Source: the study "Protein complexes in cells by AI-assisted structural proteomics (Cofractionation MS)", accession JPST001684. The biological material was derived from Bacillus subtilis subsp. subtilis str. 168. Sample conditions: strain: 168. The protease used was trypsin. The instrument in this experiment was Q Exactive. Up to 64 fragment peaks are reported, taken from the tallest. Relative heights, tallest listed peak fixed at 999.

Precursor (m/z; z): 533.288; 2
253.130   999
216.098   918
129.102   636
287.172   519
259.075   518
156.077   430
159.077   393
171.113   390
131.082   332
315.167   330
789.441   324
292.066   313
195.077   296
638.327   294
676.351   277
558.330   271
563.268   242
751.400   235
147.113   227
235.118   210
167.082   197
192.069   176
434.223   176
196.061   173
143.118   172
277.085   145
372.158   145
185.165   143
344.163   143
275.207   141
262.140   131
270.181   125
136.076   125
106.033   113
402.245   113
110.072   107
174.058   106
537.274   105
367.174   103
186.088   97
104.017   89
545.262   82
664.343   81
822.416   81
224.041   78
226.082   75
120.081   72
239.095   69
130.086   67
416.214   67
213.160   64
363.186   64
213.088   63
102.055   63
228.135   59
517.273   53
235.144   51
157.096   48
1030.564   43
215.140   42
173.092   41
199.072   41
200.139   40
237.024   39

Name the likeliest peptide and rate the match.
{"SAGVITAVNPH": 0.99}

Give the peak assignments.
* 110.072 = immonium H
* 131.082 = a(2)+
* 156.077 = y(1)+
* 159.077 = b(2)+
* 216.098 = b(3)+
* 228.135 = AGV internal
* 235.118 = y(2)-H2O+
* 253.130 = y(2)+
* 270.181 = GVI internal
* 287.172 = a(4)+
* 315.167 = b(4)+
* 367.174 = y(3)+
* 537.274 = y(5)+
* 638.327 = y(6)+